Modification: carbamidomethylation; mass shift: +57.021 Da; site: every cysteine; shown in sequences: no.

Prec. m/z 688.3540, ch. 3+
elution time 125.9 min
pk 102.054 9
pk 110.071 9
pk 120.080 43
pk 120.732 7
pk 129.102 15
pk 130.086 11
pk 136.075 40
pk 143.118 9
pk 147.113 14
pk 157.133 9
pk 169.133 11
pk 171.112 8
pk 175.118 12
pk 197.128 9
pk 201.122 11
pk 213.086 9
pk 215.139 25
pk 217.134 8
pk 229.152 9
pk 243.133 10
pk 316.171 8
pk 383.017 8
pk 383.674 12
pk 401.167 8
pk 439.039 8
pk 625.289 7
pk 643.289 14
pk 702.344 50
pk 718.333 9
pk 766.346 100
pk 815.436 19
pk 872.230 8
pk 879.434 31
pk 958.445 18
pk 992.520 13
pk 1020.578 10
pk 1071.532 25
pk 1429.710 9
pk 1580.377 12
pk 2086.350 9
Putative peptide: EIVGDEPFALLLPDM[+15.9949]IM[+15.9949]K [probable]
Theoretical neutral mass: 2062.0367 Da | Precursor mass error: +1.7 ppm | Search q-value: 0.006 | Neutral mass: 2062.040 Da | Order taken from the database: E1-I2, V3-E6, P7-A9, P13-M17
Assigned peaks:
a1: 102.054
imm. F: 120.080
y1-H2O: 129.102
y1-NH3: 130.086
y1: 147.113
int PD: 213.086
a2: 215.139
b2: 243.133
y6++: 383.674
int VGDE: 401.167
b6-H2O: 625.289
b6: 643.289
y6-CH4SO: 702.344
y6: 766.346
y7-CH4SO: 815.436
y7: 879.434
b9: 958.445
y8: 992.520
b10: 1071.532

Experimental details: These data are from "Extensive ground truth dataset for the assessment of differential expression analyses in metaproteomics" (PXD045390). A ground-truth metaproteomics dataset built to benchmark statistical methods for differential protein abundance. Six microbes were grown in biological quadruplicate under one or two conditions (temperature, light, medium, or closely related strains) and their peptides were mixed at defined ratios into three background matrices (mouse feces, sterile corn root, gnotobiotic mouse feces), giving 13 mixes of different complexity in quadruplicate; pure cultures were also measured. The enzyme used for digestion was trypsin. Mass spectrometer: Orbitrap Exploris 480. Fragmentation method: HCD.